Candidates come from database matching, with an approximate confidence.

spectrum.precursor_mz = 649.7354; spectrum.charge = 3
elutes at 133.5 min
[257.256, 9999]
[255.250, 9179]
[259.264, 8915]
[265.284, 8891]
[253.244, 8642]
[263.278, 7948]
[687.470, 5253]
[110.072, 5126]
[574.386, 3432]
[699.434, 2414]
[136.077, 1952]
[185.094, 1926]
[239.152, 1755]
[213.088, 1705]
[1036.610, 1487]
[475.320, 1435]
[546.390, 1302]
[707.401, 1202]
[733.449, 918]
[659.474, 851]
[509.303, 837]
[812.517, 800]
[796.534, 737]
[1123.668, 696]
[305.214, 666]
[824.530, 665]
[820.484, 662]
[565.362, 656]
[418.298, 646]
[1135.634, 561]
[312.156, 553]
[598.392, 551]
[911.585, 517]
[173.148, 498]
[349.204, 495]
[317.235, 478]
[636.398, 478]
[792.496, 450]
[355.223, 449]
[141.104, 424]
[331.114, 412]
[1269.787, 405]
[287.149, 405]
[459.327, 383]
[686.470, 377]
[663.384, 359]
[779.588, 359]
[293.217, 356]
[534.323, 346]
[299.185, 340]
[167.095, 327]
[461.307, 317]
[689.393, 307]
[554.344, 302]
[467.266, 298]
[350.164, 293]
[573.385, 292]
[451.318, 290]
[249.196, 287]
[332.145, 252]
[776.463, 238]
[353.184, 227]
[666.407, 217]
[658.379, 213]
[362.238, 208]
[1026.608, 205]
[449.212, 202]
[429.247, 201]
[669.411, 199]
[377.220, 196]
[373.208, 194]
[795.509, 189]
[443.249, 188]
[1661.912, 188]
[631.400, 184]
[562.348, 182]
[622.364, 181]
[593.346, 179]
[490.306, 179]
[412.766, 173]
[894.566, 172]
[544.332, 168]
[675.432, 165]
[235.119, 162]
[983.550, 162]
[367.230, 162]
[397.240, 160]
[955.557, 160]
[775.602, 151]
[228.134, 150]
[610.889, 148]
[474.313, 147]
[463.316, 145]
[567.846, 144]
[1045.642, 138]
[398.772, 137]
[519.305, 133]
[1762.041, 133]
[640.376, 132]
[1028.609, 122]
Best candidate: (+304.21)-LGVLHPDVITK(+304.21)F [very high]
Elemental formula: C80[13C]14H153N17[15N]4O22 | Theoretical neutral mass: 1946.1850 Da | Matched intensity: 26% | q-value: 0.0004 | Peptide ends: one end was not made by the enzyme | Residues the ladder does not order: K11-F12
Assigned peaks: 687.470: b4, 110.072: imm(H), 574.386: b3, 699.434: y3, 1036.610: b7, 475.320: b2, 546.390: a3, 659.474: a4, 812.517: y4, 796.534: a5, 1123.668: y7, 305.214: intact tag, 824.530: b5, 418.298: b1, 312.156: int(PDV), 598.392: y2, 911.585: y5, 666.407: b10-H2O++, 1026.608: y6, 449.212: int(HPDV), 412.766: b5++, 894.566: y5-NH3

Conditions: The sample originates from Cricetulus griseus. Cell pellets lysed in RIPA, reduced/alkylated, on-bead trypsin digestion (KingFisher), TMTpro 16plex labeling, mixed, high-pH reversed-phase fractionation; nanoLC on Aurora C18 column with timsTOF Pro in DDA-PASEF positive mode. Recorded for this sample: run type: fraction series; strain: CHO-K1 GS; material: cells; extract: tryptic peptides, high pH reversed-phase fraction; fraction: fraction 4. Enzyme used for proteolysis: trypsin. The instrument in this experiment was timsTOF Pro.